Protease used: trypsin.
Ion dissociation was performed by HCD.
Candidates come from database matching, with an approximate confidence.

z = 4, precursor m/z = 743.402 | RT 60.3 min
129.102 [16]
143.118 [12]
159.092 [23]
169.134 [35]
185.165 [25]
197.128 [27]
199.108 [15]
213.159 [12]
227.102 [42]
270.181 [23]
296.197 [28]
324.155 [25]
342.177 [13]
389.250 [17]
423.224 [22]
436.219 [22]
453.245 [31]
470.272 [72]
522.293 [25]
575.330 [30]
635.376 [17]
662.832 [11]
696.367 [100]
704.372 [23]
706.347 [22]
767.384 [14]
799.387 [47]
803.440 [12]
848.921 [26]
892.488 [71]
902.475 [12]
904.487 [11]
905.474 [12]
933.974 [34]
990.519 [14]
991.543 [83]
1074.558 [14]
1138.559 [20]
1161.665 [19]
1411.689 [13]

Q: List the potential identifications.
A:
* KNNIPEPVVIGIVWSSVM[+15.9949]STVEWNKK (confidence 99%)

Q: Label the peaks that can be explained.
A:
  129.102 y1-18
  159.092 immonium W
  169.134 internal PV-28
  185.165 internal VI-28
  197.128 internal PV
  199.108 internal PE-28
  213.159 internal VI
  227.102 internal PE
  270.181 internal VIG
  296.197 internal PVV
  324.155 internal PEP
  342.177 internal NNI
  389.250 y3
  423.224 internal PEPV
  453.245 b4-17
  470.272 b4
  522.293 internal PEPVV
  575.330 y4
  635.376 internal PEPVVI
  662.832 y11^2
  696.367 b6
  704.372 y5
  706.347 y12^2
  767.384 y13-64^2
  799.387 y13^2
  803.440 y6
  848.921 y14^2
  892.488 b8
  904.487 y7
  933.974 y16^2
  1074.558 y9-64
  1138.559 y9
  1161.665 b11
  1411.689 y12

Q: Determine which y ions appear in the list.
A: y3, y4, y5, y6, y7, y9, y11, y12, y13, y14 and y16.